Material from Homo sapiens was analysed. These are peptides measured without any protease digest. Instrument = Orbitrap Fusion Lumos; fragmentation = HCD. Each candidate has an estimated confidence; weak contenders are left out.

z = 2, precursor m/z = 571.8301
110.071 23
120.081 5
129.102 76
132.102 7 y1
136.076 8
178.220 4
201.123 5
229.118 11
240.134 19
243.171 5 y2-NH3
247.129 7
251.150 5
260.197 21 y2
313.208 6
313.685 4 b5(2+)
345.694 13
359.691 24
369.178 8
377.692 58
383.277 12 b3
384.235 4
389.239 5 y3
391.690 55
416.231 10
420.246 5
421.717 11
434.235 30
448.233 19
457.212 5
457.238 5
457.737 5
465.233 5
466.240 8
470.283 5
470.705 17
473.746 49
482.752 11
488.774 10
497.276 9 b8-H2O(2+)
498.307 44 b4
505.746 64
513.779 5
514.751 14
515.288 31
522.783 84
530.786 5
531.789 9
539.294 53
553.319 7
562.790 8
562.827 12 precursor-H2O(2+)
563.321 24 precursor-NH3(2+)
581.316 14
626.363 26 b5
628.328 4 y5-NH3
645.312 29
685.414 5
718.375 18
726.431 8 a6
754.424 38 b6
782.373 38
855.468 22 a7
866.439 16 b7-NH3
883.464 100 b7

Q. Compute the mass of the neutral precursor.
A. 1141.646 Da, calculated as (m/z − 1.00728) × 2.

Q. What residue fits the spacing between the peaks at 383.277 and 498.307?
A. Subtraction gives 115.030, which matches the residue mass of aspartate (D) (115.027).

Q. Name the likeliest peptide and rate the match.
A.
* RLLDQQEKL, high

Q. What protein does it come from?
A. Solute carrier family 38 member 10 (SLC38A10, Q9HBR0), residues 714 to 722.

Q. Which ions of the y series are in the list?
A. y1, y2 and y3.